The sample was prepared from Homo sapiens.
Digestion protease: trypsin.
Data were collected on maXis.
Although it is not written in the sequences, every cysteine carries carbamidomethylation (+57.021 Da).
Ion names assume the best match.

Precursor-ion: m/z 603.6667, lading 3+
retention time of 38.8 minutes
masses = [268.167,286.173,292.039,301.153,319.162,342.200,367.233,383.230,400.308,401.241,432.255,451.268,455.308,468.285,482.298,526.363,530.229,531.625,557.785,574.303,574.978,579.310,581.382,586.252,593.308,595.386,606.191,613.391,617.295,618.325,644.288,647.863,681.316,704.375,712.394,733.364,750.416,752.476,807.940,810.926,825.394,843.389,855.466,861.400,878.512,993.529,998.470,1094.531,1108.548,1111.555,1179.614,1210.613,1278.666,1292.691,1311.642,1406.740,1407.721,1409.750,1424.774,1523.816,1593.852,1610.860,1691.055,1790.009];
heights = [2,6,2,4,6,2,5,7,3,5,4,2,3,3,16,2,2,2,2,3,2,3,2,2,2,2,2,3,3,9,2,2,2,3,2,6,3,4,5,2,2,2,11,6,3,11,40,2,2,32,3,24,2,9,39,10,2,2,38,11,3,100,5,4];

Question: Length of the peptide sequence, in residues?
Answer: The peptide has 16 residues.

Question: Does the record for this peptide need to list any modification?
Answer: Yes, namely deamidation on N14.

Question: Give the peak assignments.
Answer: y3 = 319.162; y5 = 618.325; y6 = 733.364; y7 = 861.400; y8 = 998.470; y9 = 1111.555; y10 = 1210.613; y12 = 1424.774; y13 = 1523.816; y14 = 1610.860; y15++ = 855.466; b3 = 286.173; y5-NH3++ = 301.153; y7-H2O = 843.389; y9-NH3 = 1094.531; y12-H2O = 1406.740; y12-NH3 = 1407.721; y12-NH3++ = 704.375; y14-NH3 = 1593.852; b3-H2O = 268.167; b4-H2O = 367.233; int SVLT = 401.241; int TVLH = 451.268; int DWLN[+0.9840] = 530.229

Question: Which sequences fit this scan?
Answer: VVSVLTVLHQDWLN[+0.9840]GK
Reliability: 95%